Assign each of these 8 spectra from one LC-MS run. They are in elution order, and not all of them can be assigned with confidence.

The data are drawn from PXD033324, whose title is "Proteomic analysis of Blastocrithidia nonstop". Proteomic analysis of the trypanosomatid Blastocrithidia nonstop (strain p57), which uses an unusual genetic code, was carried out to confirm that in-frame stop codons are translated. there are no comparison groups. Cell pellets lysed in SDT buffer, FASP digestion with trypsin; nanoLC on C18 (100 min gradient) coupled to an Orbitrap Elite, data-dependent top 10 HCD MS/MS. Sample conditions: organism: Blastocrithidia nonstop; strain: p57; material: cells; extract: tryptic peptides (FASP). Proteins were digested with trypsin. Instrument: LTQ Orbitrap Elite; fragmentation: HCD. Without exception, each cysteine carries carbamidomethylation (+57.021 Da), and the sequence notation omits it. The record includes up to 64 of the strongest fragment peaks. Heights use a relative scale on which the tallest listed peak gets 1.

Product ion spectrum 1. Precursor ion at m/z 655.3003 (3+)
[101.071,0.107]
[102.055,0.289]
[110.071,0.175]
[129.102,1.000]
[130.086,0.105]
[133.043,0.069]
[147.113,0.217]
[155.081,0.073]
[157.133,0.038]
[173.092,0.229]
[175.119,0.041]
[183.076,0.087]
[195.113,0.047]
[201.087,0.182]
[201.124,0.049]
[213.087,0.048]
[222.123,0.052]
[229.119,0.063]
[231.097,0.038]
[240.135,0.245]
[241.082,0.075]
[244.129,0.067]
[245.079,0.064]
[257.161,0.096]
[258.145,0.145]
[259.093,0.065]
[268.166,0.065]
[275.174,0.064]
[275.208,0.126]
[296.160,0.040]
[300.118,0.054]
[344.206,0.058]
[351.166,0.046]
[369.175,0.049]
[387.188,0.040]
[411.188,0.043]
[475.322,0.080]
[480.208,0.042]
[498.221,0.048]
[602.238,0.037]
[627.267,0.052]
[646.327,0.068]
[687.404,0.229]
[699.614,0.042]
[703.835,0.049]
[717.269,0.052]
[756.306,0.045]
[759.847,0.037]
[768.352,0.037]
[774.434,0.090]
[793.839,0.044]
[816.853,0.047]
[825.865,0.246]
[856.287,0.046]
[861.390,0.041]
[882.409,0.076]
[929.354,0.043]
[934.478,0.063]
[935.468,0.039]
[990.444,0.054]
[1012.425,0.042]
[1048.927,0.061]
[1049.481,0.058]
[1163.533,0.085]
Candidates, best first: no reliable match

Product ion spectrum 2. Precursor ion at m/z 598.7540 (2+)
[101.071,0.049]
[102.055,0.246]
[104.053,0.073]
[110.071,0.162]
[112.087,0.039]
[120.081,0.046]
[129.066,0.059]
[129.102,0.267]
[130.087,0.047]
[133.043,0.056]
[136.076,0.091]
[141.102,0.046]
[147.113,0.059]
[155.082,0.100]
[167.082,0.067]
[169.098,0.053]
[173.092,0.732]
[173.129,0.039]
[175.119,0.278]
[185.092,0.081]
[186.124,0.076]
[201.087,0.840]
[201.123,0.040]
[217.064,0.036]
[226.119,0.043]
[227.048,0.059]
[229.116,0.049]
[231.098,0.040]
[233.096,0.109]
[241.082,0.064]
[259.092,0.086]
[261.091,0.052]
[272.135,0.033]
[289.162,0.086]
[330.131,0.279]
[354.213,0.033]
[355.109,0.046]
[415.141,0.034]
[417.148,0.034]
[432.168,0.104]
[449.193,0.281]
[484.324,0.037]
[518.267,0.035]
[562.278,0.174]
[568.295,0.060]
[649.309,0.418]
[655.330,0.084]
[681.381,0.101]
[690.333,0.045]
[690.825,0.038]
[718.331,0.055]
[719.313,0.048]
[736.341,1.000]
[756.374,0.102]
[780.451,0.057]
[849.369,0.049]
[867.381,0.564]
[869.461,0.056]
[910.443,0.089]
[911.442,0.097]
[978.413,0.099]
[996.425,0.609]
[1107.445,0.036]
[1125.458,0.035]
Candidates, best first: unassigned

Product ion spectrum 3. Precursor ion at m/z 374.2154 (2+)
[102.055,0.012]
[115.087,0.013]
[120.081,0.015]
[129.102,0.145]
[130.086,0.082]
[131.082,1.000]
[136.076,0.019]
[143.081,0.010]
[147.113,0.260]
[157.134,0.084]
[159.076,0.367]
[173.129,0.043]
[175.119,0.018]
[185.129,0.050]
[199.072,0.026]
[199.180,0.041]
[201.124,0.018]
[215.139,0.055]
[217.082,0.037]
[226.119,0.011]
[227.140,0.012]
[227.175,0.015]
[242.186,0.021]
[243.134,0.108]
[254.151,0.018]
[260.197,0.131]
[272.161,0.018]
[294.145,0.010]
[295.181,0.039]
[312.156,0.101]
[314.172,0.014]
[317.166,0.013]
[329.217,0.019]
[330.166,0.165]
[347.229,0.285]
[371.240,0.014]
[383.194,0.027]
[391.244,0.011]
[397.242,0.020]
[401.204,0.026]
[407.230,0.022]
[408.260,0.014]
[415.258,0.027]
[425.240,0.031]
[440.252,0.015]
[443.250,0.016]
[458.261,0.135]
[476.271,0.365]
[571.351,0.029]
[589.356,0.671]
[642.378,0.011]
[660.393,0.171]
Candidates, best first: {"SALESLK": 0.90}
Mods: none; Matched intensity: 93%; Backbone bonds with an ion: 6 of 6; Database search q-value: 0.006
Interpreted peaks: immonium E = 102.06; y1-H2O = 129.10; y1-NH3 = 130.09; a2 = 131.08; y1 = 147.11; internal AL-CO = 157.13; b2 = 159.08; internal SL-CO = 173.13; internal AL = 185.13; internal ES-H2O = 199.07; internal SL = 201.12; internal LE-CO = 215.14; internal ES = 217.08; y2-H2O = 242.19; internal LE = 243.13; b3-H2O = 254.15; y2 = 260.20; b3 = 272.16; y5²⁺ = 295.18; internal LES-H2O = 312.16; internal ALE = 314.17; y3-H2O = 329.22; internal LES = 330.17; y3 = 347.23; b4-H2O = 383.19; b4 = 401.20; internal LESL = 443.25; y4-H2O = 458.26; y4 = 476.27; y5-H2O = 571.35; y5 = 589.36; y6-H2O = 642.38; y6 = 660.39

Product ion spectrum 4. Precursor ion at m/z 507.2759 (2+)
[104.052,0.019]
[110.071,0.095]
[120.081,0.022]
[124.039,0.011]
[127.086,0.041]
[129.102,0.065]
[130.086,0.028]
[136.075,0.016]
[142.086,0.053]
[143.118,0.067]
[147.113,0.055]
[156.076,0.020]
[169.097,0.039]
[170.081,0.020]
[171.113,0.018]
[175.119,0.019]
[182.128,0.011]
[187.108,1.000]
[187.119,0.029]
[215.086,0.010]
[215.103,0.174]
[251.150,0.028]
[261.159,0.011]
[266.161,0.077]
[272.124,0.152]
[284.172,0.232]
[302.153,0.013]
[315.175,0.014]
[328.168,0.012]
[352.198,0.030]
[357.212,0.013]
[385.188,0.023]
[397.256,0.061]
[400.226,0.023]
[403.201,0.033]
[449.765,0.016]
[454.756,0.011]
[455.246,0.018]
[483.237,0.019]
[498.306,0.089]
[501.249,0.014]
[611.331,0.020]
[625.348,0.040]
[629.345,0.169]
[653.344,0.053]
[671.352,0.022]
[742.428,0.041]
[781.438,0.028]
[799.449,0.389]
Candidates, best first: {"DVGLMTIHK": 0.99}
Mods: none; Matched intensity: 85%; Backbone bonds with an ion: 8 of 8; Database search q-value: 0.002
Interpreted peaks: immonium M = 104.05; immonium H = 110.07; y1-H2O = 129.10; y1-NH3 = 130.09; internal GL-CO = 143.12; y1 = 147.11; internal GL = 171.11; a2 = 187.11; b2 = 215.10; internal IH = 251.15; y2-H2O = 266.16; b3 = 272.12; y2 = 284.17; internal GLM = 302.15; y5²⁺ = 315.18; internal TIH = 352.20; y3 = 397.26; y7²⁺ = 400.23; internal GLMT = 403.20; y8²⁺ = 449.77; internal MTIH = 483.24; y4 = 498.31; y5-H2O = 611.33; y5 = 629.35; y6 = 742.43; y7-H2O = 781.44; y7 = 799.45

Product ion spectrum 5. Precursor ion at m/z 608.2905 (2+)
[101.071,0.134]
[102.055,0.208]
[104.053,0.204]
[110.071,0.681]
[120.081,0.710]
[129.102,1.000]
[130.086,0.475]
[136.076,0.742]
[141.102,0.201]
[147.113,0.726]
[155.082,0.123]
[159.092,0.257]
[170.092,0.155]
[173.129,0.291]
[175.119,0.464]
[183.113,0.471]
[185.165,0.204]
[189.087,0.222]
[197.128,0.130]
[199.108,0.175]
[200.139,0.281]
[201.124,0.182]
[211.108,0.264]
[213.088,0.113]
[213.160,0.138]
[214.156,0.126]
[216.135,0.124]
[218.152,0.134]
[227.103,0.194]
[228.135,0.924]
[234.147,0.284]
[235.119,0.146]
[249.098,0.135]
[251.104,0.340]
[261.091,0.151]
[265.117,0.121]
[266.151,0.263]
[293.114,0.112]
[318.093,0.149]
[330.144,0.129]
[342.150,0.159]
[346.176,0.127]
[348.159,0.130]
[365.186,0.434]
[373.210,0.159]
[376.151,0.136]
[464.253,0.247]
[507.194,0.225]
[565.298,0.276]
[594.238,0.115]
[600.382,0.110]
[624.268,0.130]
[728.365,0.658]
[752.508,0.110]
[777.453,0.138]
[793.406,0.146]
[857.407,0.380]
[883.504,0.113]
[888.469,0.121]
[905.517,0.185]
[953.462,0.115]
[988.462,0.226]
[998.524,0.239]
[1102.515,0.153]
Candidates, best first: {"LNMEYTVMSK": 0.99}
Mods: none; Matched intensity: 45%; Backbone bonds with an ion: 8 of 9; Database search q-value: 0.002
Interpreted peaks: immonium E = 102.06; immonium M = 104.05; y1-H2O = 129.10; y1-NH3 = 130.09; immonium Y = 136.08; y1 = 147.11; a2 = 200.14; b2-NH3 = 211.11; y2-H2O = 216.14; b2 = 228.14; y2 = 234.15; b3-NH3 = 342.15; y3-NH3 = 348.16; y3 = 365.19; y4 = 464.25; y5 = 565.30; y6 = 728.37; y7 = 857.41

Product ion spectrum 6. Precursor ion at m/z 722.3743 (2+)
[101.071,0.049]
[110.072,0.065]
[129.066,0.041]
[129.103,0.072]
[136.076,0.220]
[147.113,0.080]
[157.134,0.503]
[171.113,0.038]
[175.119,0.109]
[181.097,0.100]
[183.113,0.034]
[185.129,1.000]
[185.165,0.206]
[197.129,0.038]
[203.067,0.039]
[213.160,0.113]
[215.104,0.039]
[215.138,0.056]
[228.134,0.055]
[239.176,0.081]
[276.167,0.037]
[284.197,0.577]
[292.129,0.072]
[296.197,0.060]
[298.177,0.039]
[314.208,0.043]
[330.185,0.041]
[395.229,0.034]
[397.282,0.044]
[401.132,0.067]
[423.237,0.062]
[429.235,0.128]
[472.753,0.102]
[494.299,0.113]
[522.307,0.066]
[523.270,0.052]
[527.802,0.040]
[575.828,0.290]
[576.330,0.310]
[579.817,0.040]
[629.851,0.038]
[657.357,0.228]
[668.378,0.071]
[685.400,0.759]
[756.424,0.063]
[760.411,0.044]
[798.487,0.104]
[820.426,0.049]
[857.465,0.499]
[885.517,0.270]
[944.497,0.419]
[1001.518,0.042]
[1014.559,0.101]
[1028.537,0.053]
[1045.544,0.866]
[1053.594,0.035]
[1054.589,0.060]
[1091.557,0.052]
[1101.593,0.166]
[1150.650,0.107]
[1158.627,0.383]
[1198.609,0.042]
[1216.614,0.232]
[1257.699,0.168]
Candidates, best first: {"GAVDSESIPLNVSR": 0.98}
Mods: none; Matched intensity: 20%; Backbone bonds with an ion: 8 of 13; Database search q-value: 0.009
Interpreted peaks: a2 = 101.07; b2 = 129.07; y1 = 175.12; b3 = 228.13; y6-NH3 = 668.38; y6 = 685.40; y7 = 798.49; y8 = 885.52; y9 = 1014.56; y10 = 1101.59; y11-H2O = 1198.61; y11 = 1216.61

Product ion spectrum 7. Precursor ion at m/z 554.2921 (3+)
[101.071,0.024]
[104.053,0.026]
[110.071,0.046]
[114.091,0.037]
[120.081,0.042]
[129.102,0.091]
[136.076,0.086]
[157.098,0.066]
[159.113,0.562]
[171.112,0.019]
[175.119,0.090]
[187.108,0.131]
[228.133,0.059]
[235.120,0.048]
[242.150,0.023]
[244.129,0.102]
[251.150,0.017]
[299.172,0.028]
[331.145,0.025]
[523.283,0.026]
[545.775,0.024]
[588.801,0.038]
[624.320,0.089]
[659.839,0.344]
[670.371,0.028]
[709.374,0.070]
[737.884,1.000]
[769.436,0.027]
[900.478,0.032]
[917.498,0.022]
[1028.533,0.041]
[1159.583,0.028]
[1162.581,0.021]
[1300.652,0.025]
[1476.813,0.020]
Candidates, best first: {"SVGVAAMQMVNEIRR": 0.99}
Mods: none; Matched intensity: 88%; Backbone bonds with an ion: 8 of 14; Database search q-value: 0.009
Interpreted peaks: immonium Q = 101.07; immonium M = 104.05; internal VG-CO = 129.10; internal VG = 157.10; a2 = 159.11; internal VA = 171.11; y1 = 175.12; b2 = 187.11; internal GVA = 228.13; internal VAA = 242.15; b3 = 244.13; internal GVAA = 299.17; internal AMQ = 331.15; y8²⁺ = 523.28; y9²⁺ = 588.80; y10²⁺ = 624.32; y11²⁺ = 659.84; y12²⁺ = 709.37; y13²⁺ = 737.88; y6-NH3 = 769.44; y7-NH3 = 900.48; y7 = 917.50; y8-NH3 = 1028.53; y11-H2O = 1300.65

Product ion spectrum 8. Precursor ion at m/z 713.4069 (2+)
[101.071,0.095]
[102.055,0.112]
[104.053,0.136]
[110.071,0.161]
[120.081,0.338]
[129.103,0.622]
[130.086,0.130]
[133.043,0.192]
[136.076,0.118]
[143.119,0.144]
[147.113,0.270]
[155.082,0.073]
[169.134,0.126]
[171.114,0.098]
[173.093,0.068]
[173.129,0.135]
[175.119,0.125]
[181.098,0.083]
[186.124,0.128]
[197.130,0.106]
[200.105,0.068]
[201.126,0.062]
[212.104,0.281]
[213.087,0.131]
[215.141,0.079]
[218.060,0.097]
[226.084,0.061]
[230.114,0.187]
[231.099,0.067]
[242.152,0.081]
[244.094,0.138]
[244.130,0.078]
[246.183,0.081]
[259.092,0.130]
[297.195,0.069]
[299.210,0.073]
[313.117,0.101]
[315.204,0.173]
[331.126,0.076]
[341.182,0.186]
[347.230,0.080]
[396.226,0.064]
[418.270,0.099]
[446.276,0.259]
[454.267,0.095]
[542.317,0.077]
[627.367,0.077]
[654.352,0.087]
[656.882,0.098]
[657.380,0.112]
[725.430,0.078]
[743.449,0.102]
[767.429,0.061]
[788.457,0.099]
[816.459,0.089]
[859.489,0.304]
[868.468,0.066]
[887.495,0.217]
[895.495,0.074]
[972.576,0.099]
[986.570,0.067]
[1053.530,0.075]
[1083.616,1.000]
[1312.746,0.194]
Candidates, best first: {"ATGIPVAQLLTGER": 0.95}
Mods: none; Matched intensity: 28%; Backbone bonds with an ion: 7 of 13; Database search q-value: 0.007
Interpreted peaks: immonium Q = 101.07; immonium E = 102.06; b2-H2O = 155.08; b2 = 173.09; y1 = 175.12; b3-H2O = 212.10; b3 = 230.11; internal PVAQ = 396.23; y10²⁺ = 542.32; y12²⁺ = 627.37; y7 = 816.46; y8 = 887.50; y9 = 986.57; y10 = 1083.62